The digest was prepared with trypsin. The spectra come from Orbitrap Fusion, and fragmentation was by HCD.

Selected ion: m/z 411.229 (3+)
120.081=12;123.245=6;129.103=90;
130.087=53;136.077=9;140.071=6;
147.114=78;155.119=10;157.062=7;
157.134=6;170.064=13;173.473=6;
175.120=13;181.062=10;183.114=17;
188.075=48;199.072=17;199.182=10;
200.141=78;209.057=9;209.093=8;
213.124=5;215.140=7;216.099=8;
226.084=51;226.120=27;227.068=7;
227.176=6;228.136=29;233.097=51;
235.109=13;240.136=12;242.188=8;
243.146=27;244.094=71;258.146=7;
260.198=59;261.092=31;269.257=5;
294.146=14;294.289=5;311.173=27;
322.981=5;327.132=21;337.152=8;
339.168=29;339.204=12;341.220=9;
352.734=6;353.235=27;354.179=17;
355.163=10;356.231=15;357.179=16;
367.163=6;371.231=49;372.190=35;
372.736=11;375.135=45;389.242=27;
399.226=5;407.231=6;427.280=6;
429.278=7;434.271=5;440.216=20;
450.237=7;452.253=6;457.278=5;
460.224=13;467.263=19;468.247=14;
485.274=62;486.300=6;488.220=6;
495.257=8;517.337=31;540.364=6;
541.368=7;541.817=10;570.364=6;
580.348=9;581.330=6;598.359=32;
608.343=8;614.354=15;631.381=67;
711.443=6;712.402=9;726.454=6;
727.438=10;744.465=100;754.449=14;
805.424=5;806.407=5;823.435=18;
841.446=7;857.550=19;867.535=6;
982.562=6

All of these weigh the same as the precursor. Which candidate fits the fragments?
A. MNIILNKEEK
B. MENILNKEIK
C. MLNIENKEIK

The peptide is MENILNKEIK (B). b and y ions matched: 1 for A, 13 for B and 5 for C.

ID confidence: 0.99
Matched peaks:
129.103: y1-H2O
130.087: y1-NH3
147.114: y1
233.097: a2
242.188: y2-H2O
260.198: y2
261.092: b2
339.168: ENI-H2O internal
341.220: NIL internal
354.179: NKE-H2O internal
356.231: LNK internal
357.179: ENI internal
371.231: y3-H2O
372.190: NKE internal
372.736: y6^2
375.135: b3
389.242: y3
429.278: y7^2
460.224: a4
485.274: LNKE internal
486.300: y8^2
488.220: b4
517.337: y4
541.817: y9-H2O^2
614.354: y5-NH3
631.381: y5
726.454: y6-H2O
727.438: y6-NH3
744.465: y6
857.550: y7